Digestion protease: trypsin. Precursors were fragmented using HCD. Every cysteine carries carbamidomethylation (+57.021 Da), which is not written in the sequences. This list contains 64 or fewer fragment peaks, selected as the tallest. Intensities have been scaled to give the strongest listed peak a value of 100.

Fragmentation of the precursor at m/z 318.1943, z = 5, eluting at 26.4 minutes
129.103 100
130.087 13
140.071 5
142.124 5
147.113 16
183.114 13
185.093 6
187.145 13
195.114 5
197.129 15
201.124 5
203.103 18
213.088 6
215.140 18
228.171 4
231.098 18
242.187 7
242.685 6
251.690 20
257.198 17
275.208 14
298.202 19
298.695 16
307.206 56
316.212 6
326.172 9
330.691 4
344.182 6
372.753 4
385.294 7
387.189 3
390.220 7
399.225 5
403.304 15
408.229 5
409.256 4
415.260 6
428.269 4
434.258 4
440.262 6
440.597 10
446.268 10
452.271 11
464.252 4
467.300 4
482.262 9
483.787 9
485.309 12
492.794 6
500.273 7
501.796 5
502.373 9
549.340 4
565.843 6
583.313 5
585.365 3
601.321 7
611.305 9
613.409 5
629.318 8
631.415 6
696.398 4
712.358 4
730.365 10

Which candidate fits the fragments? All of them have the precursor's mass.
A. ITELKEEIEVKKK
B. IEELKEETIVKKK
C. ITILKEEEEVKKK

Option A, ITELKEEIEVKKK. The number of matched b and y ions is 14 for A, 5 for B and 8 for C.

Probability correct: 0.99
Marked peaks: y1-H2O = 129.103, y1-NH3 = 130.087, y1 = 147.113, a2 = 187.145, b2-H2O = 197.129, b2 = 215.140, y4++ = 251.690, y2-H2O = 257.198, y2 = 275.208, y5-H2O++ = 307.206, y5++ = 316.212, b3-H2O = 326.172, b3 = 344.182, y6++ = 372.753, y3-H2O = 385.294, int. KEE = 387.189, y3 = 403.304, y10+++ = 415.260, y7-H2O++ = 428.269, int. EVKK = 485.309, y8-H2O++ = 492.794, int. ELKE = 500.273, y8++ = 501.796, y4 = 502.373, y9++ = 565.843, b5 = 585.365, y5-H2O = 613.409, y5 = 631.415, b6-H2O = 696.398